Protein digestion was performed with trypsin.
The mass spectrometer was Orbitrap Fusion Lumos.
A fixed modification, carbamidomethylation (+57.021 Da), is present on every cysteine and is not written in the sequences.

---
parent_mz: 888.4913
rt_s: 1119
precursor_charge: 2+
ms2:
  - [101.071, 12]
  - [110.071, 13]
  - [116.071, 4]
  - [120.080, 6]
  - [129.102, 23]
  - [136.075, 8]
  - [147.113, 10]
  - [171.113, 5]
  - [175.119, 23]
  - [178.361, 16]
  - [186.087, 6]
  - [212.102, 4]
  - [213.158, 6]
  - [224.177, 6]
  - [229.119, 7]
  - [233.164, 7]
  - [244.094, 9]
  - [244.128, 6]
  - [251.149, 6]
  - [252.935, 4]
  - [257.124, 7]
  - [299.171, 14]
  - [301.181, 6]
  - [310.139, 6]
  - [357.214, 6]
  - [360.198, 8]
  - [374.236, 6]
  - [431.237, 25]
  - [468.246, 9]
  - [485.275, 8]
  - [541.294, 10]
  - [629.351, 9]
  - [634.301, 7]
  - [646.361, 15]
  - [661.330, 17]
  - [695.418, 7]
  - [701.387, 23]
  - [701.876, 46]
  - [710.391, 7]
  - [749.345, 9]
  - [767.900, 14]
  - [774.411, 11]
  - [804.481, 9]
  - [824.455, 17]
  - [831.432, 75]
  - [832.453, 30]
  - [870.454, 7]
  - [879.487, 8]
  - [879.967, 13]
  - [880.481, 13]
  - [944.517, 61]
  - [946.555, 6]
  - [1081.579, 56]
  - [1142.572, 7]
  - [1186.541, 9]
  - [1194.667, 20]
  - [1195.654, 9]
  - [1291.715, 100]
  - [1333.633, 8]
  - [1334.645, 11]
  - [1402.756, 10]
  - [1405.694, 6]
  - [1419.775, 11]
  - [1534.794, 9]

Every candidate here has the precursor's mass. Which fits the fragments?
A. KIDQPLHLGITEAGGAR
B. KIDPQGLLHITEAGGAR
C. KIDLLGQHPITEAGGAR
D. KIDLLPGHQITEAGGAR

Answer A: KIDQPLHLGITEAGGAR. The b and y ions that match come to 21 for A, 12 for B, 11 for C and 11 for D.

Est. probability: 0.99
Assigned peaks: y13 = 1291.715 | y9 = 831.432 | y10 = 944.517 | y11 = 1081.579 | y14-NH3(2+) = 701.876 | b7 = 832.453 | y5 = 431.237 | y1 = 175.119 | y14-H2O(2+) = 701.387 | y12 = 1194.667 | y7 = 661.330 | y16(2+) = 824.455 | y13(2+) = 646.361 | y15(2+) = 767.900 | H immonium = 110.071 | precursor-NH3(2+) = 879.967 | Q immonium = 101.071 | y14 = 1419.775 | y8 = 774.411 | y14-NH3 = 1402.756 | y11(2+) = 541.294 | internal DQ = 244.094 | y15 = 1534.794 | b4-NH3 = 468.246 | y4 = 360.198 | precursor-H2O(2+) = 879.487 | b4 = 485.275 | b6 = 695.418 | internal ID = 229.119 | internal AGGA = 257.124 | y14(2+) = 710.391 | b3 = 357.214 | b2-H2O = 224.177 | internal LH = 251.149 | internal AGG = 186.087 | internal LG = 171.113